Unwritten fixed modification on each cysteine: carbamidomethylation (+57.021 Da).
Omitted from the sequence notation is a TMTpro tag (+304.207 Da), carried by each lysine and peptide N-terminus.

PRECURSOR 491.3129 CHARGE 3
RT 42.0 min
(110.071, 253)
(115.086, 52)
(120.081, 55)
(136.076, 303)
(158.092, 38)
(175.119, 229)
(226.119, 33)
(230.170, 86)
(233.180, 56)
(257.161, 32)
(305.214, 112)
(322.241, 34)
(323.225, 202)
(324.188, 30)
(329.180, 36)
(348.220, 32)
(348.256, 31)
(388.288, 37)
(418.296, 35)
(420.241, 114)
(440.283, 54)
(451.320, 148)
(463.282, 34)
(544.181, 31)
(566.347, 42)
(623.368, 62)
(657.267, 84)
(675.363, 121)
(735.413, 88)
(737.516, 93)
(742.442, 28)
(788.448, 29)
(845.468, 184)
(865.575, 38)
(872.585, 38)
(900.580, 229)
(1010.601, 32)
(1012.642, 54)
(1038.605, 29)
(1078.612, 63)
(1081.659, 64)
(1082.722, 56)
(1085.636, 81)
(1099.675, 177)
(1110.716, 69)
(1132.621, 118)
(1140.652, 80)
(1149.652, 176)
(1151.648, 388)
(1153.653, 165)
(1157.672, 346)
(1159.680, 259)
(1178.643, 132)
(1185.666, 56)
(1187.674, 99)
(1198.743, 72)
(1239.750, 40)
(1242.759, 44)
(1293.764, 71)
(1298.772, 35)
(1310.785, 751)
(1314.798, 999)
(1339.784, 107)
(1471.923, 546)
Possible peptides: {"KGAFSVVR": 0.85}
Mods: only the fixed ones
Calculated mass: 1470.9168 Da
Stretches of unproven order: G2-A3
Labelled peaks:
- parent, 1471.923
- y1, 175.119
- b5, 1099.675
- whole tag, 305.214
- b1, 737.516
- y7, 735.413
- b6, 1198.743
- b5-18, 1081.659
- Imm-F, 120.081
- b4, 1012.642
- y1-17, 158.092
- b3, 865.575
- y2-17, 257.161

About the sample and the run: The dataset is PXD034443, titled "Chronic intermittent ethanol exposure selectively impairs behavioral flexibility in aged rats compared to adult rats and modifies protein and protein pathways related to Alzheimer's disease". Sample organism: Rattus norvegicus. Recorded for this sample: material: hippocampus; time: aged (70 weeks old at start); tmt mix: ethanol gavage and water gavage rats; fraction: 21. The protease used was trypsin. Data were collected on Q Exactive HF.